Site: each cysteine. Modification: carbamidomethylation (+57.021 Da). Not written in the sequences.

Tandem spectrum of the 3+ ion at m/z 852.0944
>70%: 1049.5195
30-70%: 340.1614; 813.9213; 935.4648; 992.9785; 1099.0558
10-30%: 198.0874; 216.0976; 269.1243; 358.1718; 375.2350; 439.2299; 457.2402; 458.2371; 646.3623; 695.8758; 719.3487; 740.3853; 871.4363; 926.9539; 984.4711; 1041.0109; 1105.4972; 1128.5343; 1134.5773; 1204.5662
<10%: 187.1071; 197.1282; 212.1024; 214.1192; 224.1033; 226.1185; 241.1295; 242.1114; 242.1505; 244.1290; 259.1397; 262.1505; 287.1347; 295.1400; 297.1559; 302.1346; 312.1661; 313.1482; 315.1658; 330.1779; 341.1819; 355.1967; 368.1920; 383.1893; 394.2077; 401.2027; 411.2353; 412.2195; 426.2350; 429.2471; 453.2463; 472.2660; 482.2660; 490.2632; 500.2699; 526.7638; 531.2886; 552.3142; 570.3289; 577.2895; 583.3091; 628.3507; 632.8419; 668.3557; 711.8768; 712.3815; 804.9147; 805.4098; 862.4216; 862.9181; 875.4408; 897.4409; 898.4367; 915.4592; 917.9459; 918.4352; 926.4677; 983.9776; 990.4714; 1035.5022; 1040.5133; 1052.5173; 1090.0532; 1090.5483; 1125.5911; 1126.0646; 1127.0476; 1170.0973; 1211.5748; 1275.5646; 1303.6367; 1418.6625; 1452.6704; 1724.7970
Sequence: GGTAAVLDQDFGSAVIHPGDRDLSR (almost certain)
Elemental formula: C108H172N34O38 | Mass error: +1.6 ppm | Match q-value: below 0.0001 | Protein: S-adenosylmethionine transferase (FRAAL0300, Q0RTX0) | Taxon: Frankia alni | Precursor neutral mass: 2553.261 Da
Peak annotations: 198.0874 is b3-H2O; 216.0976 is b3; 226.1185 is internal-TAA-H2O; 242.1505 is internal-AAV; 244.1290 is internal-TAA; 259.1397 is a4; 262.1505 is y2; 269.1243 is b4-H2O; 287.1347 is b4; 315.1658 is internal-GSAV; 330.1779 is a5; 340.1614 is b5-H2O; 358.1718 is b5; 375.2350 is y3; 429.2471 is a6; 439.2299 is b6-H2O; 457.2402 is b6; 458.2371 is y8 2+; 490.2632 is y4; 526.7638 is y9 2+; 552.3142 is b7-H2O; 570.3289 is b7; 583.3091 is y10 2+; 628.3507 is y5-H2O; 632.8419 is y11 2+; 646.3623 is y5; 668.3557 is y12 2+; 711.8768 is y13 2+; 712.3815 is y13 2+ iso1; 740.3853 is y14 2+; 804.9147 is y15-H2O 2+; 805.4098 is y15-NH3 2+; 813.9213 is y15 2+; 862.4216 is y16-H2O 2+; 862.9181 is y16-NH3 2+; 871.4363 is y16 2+; 897.4409 is b19 2+; 898.4367 is y8-NH3; 915.4592 is y8; 926.4677 is y17-H2O 2+; 926.9539 is y17-NH3 2+; 935.4648 is y17 2+; 983.9776 is y18-H2O 2+; 984.4711 is y18-NH3 2+; 992.9785 is y18 2+; 1035.5022 is y9-NH3; 1040.5133 is y19-H2O 2+; 1041.0109 is y19-NH3 2+; 1049.5195 is y19 2+; 1052.5173 is y9; 1090.0532 is y20-H2O 2+; 1090.5483 is y20-NH3 2+; 1099.0558 is y20 2+; 1126.0646 is y21-NH3 2+; 1134.5773 is y21 2+; 1170.0973 is y22 2+

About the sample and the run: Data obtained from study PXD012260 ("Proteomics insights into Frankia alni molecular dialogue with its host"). The sample was obtained from Frankia alni ACN14a. Proteomic profiling of the nitrogen-fixing actinobacterium Frankia alni ACN14a to define proteins involved in its molecular dialogue with its actinorhizal plant host. Experimental condition: strain: ACN14a. The peptides come from proteins digested with trypsin. What were the spectra measured on? Q Exactive.